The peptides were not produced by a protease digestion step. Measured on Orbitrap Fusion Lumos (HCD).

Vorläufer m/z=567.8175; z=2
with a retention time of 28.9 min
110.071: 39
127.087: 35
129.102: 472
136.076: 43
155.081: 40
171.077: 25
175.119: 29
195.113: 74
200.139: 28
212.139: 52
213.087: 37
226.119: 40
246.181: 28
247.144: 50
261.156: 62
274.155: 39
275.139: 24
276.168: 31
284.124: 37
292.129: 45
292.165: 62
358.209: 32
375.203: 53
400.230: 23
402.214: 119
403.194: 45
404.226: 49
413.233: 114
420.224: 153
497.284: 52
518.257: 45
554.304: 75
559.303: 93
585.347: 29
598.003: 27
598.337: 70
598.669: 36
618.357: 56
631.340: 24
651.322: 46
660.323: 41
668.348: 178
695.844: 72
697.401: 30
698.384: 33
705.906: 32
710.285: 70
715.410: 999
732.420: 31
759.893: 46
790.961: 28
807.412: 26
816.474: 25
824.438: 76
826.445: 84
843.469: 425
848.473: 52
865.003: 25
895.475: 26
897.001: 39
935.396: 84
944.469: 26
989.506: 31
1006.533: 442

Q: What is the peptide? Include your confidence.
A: KYQPTIQTR (secure, 99%)

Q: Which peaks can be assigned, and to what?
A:
y6	715.410
y8	1006.533
y7	843.469
b3	420.224
b3-H2O	402.214
y7-H2O 2+	413.233
prec-NH3 2+	559.303
y7-NH3	826.445
b2	292.165
y5	618.357
y3	404.226
b3-NH3	403.194
internal-YQ	292.129
immonium Y	136.076
internal-QP	226.119
b2-H2O	274.155
y6-NH3	698.384
y6 2+	358.209
y2	276.168
y8-NH3	989.506
y6-H2O	697.401
y1	175.119
b2-NH3	275.139

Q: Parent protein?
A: PAN2-PAN3 deadenylation complex catalytic subunit PAN2 (PAN2, Q504Q3), residues 724 to 732.

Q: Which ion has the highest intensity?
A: m/z 715.410 is identified as y6, representing the last 6 residues (PTIQTR), charge 1+.